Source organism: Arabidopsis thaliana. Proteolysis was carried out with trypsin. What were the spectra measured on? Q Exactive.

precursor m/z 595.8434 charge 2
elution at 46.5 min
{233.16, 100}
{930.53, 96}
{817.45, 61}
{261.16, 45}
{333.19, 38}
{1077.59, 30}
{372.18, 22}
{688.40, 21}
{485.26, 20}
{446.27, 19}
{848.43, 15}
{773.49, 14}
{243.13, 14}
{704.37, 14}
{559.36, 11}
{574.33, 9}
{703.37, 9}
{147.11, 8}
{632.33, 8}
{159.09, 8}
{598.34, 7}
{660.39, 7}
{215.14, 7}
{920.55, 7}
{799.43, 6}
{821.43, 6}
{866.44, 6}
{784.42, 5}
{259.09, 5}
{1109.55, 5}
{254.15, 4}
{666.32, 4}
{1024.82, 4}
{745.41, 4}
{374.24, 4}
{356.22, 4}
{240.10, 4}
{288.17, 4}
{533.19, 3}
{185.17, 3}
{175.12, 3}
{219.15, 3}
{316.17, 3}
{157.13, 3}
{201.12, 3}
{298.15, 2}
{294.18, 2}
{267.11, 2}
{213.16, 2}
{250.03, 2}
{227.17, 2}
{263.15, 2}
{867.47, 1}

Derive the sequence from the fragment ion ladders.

With m/z 595.8434 and charge 2+, the precursor has a neutral mass of 1189.672 Da.

Beginning at water plus a proton (19.018), read the y ions from the C-terminus:
y1 147.11: +128.09 = K
y2 333.19: +186.08 = W
y3 446.27: +113.08 = L/I
y4 559.36: +113.09 = L/I
y5 688.40: +129.04 = E
y6 817.45: +129.05 = E
y7 930.53: +113.08 = L/I
y8 1077.59: +147.06 = F
Beyond the last y ion, up to the whole peptide (MH+): 113.09 = L/I

b series, read from the N-terminus, beginning at a proton (1.007):
b2 261.16: +260.15 = a gap that fits F + L/I (order open)
b3 374.24: +113.08 = L/I
b5 632.33: +258.09 = maybe E + E
b6 745.41: +113.08 = L/I
The last b ion falls 427.26 short of MH+ minus water, which corresponds to a gap, left open

Peptide match LFLEELLWK; calc. mass 1189.675 Da. These steps cannot tell L from I.

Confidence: 99%
Peak identities: 147.11 y1, 333.19 y2, 446.27 y3, 559.36 y4, 688.40 y5, 817.45 y6, 930.53 y7, 1077.59 y8, 261.16 b2, 374.24 b3, 632.33 b5, 745.41 b6, 316.17 y2-17, 799.43 y6-18, 233.16 a2, 215.14 internal LE-28, 227.17 internal LL, 243.13 internal LE, 259.09 internal EE, 356.22 internal ELL, 372.18 internal LEE, 485.26 internal LEEL, 159.09 imm. W